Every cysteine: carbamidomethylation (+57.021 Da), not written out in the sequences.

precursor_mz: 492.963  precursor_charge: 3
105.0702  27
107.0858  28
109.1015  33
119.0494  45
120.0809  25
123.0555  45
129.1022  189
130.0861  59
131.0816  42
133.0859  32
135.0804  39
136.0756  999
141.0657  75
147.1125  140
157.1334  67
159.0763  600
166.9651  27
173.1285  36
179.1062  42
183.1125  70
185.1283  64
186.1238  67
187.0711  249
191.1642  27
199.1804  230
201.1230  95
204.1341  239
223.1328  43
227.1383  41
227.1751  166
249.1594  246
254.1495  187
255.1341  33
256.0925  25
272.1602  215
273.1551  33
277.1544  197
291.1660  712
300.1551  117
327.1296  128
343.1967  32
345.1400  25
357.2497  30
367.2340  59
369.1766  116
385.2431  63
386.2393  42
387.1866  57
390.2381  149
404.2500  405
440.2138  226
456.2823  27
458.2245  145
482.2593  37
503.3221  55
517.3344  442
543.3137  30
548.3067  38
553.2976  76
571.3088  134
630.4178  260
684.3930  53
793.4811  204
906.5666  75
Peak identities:
147.11  y1 +K
204.13  y2 +G
291.17  y3 +S
404.25  y4 +I
517.33  y5 +L
630.42  y6 +I
793.48  y7 +Y
906.57  y8 +L
187.07  b2 +DA
300.16  b3 +L
387.19  b4 +S
458.22  b5 +A
571.31  b6 +L
684.39  b7 +L
129.10  y1-H2O
130.09  y1-NH3
186.12  y2-H2O
273.16  y3-H2O
386.24  y4-H2O
369.18  b4-H2O
440.21  b5-H2O
553.30  b6-H2O
159.08  a2
272.16  a3
543.31  a6
157.13  internal AL-CO
173.13  internal LS-CO
183.11  internal LS-H2O
185.13  internal AL
199.18  internal LL-CO
201.12  internal LS
227.18  internal LL
249.16  internal LY-CO
277.15  internal LY
343.20  internal ALSA
385.24  internal LSAL
390.24  internal LLY
503.32  internal LLYI
136.08  Imm-Y
Possible identities:
#1 DALSALLYILISGK, 0.99
Chemical formula: C69H117N15O20
Calculated monoisotopic mass: 1475.8599 Da
Matched intensity: 86%
Cleavages seen: 12 of 13
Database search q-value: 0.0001
Order not shown by the fragments: D1-A2

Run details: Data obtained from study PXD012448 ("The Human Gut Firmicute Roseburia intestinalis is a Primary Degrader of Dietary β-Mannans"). Sampled organism(s): Roseburia intestinalis L1-82. Mid-exponential cultures; bead-beating lysis, TCA precipitation, SDS-PAGE cut into five slices, in-gel tryptic digestion, C18 ZipTip desalting; nanoLC-MS/MS on Q Exactive; MaxQuant label-free quantification. Conditions of this sample: strain: L1-82; genome: PRJNA30005; medium: YCFA with 0.5% glucose; time: mid-exponential phase. Enzymatic digestion was performed using trypsin. Spectra were acquired by HCD fragmentation; the instrument was Q Exactive.